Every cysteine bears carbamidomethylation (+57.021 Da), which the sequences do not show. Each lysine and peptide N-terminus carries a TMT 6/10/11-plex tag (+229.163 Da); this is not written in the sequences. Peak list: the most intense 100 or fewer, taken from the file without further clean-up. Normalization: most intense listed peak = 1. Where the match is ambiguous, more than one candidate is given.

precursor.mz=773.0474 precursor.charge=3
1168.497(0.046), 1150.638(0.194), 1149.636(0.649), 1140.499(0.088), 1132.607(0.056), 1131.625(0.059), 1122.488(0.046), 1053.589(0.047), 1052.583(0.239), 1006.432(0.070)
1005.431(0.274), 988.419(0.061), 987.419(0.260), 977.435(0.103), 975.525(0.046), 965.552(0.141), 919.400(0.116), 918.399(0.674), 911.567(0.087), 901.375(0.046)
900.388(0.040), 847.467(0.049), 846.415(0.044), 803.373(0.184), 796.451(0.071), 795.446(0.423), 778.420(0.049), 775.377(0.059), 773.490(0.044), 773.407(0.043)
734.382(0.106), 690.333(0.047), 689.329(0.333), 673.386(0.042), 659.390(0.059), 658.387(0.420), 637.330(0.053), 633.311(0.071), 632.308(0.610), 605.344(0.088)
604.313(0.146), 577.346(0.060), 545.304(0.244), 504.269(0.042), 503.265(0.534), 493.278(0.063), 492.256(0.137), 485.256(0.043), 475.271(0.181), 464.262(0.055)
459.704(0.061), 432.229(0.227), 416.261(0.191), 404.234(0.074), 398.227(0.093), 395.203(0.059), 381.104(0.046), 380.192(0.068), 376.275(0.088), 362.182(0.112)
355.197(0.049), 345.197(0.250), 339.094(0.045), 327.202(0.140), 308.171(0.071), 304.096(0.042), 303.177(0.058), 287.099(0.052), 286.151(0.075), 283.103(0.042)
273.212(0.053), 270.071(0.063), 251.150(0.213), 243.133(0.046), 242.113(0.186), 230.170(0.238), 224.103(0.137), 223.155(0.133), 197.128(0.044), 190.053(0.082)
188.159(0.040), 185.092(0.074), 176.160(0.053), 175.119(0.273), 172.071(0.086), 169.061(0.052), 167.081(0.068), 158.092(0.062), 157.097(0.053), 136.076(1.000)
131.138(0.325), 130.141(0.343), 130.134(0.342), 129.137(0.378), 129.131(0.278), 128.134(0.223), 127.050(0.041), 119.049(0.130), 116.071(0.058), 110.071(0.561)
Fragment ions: imm. H at 110.071, tag reporter at 128.134, tag reporter at 129.131, tag reporter at 129.137, tag reporter at 130.134, tag reporter at 130.141, tag reporter at 131.138, imm. Y at 136.076, int PS-CO at 157.097, y1-NH3 at 158.092, int PS-H2O at 167.081, int GN at 172.071, y1 at 175.119, int PS at 185.092, int IH-CO at 223.155, int PSG-H2O at 224.103, tag ion at 230.170, int PSG at 242.113, int LE at 243.133, int IH at 251.150, y2-NH3 at 286.151, int GND at 287.099, y2 at 303.177, int GIH at 308.171, b1 at 345.197, int PSGI at 355.197, int HLE-H2O at 362.182, int HLE at 380.192, int SGIH at 395.203, y6^2+ at 398.227, a2 at 404.234, y3 at 416.261, b2 at 432.229, a3 at 475.271, b3-H2O at 485.256, int PSGIH at 492.256, int IHLE at 493.278, b3 at 503.265, b3 isotope at 504.269, y4 at 545.304, a4 at 604.313, int PSGIHL at 605.344, b4 at 632.308, b4 isotope at 633.311, y5 at 658.387, y5 isotope at 659.390, b5 at 689.329, b5 isotope at 690.333, a6 at 775.377, y6-NH3 at 778.420, y6 at 795.446, y6 isotope at 796.451, b6 at 803.373, b7-H2O at 900.388, b7-NH3 at 901.375, b7 at 918.399, b7 isotope at 919.400, y8 at 965.552, a8 at 977.435, b8-H2O at 987.419, b8-H2O isotope at 988.419, b8 at 1005.431, b8 isotope at 1006.432, y9 at 1052.583, y9 isotope at 1053.589, y10-H2O at 1131.625, y10-NH3 at 1132.607, a9 at 1140.499, y10 at 1149.636, y10 isotope at 1150.638, b9 at 1168.497
Putative peptide: DSAEGNDSYPSGIHLELQR, probability 99%
Formula: C95[13C]4H154N27[15N]O36
Monoisotopic mass: 2316.1185 Da
Explained intensity: 88%
Cleavages seen: 17 of 18
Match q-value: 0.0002
Protein match: Sulfate transporter (SLC26A2, P50443)
Location: 15-33
Organism: Homo sapiens
Neutral mass: 2316.120 Da

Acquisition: This sample is of Homo sapiens origin. Sample conditions: strain: KKU-100; material: biliary tract cancer cells; extract: whole proteome. Enzyme: trypsin. Measured on Q Exactive.